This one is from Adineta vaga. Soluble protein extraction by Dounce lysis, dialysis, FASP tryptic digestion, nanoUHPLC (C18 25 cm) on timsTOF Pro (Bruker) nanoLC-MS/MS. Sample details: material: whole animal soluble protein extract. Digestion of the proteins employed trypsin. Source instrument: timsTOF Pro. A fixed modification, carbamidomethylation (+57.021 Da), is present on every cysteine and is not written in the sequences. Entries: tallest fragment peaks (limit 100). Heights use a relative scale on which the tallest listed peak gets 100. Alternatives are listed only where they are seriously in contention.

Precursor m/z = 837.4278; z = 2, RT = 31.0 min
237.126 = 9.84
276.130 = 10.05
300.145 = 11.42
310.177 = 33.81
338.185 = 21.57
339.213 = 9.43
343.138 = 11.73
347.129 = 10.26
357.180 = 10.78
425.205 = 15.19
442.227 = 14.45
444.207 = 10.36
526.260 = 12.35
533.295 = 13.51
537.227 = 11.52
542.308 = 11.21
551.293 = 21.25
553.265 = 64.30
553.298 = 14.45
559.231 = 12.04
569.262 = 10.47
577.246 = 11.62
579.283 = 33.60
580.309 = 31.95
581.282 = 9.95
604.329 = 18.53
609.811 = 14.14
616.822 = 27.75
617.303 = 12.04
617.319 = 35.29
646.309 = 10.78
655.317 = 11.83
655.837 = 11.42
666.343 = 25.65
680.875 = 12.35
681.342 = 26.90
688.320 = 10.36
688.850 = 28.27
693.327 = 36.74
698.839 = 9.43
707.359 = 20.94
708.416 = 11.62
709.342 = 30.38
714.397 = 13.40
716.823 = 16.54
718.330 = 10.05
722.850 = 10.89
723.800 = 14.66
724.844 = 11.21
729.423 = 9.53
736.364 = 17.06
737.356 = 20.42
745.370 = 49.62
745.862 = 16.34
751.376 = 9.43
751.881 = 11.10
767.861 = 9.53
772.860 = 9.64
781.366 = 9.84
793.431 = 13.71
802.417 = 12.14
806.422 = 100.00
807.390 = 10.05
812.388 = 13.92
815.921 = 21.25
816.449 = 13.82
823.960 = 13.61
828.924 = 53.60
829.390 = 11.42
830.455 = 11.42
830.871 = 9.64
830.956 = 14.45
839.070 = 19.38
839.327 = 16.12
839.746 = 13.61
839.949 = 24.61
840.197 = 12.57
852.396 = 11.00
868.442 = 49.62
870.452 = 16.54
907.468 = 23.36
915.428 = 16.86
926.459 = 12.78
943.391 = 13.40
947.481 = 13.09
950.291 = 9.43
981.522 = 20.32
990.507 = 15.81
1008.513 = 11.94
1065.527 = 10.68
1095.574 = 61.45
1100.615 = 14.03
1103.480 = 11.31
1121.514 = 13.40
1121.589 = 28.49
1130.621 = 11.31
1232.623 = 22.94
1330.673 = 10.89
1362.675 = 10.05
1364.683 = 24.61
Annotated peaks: nothing assigned
Peptide call: none found